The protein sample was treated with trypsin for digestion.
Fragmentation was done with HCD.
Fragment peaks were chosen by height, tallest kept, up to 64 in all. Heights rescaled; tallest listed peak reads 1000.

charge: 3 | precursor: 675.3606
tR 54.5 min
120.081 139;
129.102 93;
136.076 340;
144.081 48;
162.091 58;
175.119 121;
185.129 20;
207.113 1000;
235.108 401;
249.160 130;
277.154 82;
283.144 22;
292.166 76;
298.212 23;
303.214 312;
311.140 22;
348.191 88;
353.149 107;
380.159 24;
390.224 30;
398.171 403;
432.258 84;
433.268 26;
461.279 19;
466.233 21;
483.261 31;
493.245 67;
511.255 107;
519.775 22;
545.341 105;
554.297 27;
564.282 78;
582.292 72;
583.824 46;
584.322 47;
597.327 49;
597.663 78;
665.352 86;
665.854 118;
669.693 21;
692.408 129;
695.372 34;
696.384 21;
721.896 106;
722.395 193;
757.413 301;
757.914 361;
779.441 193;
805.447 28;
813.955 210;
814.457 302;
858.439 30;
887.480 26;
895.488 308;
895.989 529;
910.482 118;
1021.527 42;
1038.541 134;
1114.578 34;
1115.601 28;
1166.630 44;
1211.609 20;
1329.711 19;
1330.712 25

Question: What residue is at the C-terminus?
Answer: Arginine, symbol R.

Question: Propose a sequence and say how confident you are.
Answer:
  SFYLALYKQMSFLEKR, probability 99%

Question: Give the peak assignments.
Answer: {"175.119": "y1 +R", "303.214": "y2 +K", "432.258": "y3 +E", "545.341": "y4 +L", "692.408": "y5 +F", "779.441": "y6 +S", "390.224": "y6^2", "910.482": "y7 +M", "1038.541": "y8 +Q", "519.775": "y8^2", "1166.630": "y9 +K", "583.824": "y9^2", "665.352": "y10^2 +Y", "721.896": "y11^2 +L", "757.413": "y12^2 +A", "813.955": "y13^2 +L", "895.488": "y14^2 +Y", "597.327": "y14^3", "235.108": "b2 +SF", "398.171": "b3 +Y", "511.255": "b4 +L", "582.292": "b5 +A", "695.372": "b6 +L", "858.439": "b7 +Y", "805.447": "y13-NH3^2", "380.159": "b3-H2O", "493.245": "b4-H2O", "564.282": "b5-H2O", "207.113": "a2", "483.261": "a4", "554.297": "a5", "185.129": "int(LA)", "249.160": "int(YL-CO)", "277.154": "int(YL)", "283.144": "int(FY-CO)", "292.166": "int(YK)", "298.212": "int(LAL)", "311.140": "int(FY)", "348.191": "int(YLA)", "461.279": "int(YLAL)", "120.081": "imm F", "136.076": "imm Y", "584.322": "y9^2 isotope", "597.663": "y14^3 isotope", "665.854": "y10^2 isotope", "757.914": "y12^2 isotope", "814.457": "y13^2 isotope", "895.989": "y14^2 isotope"}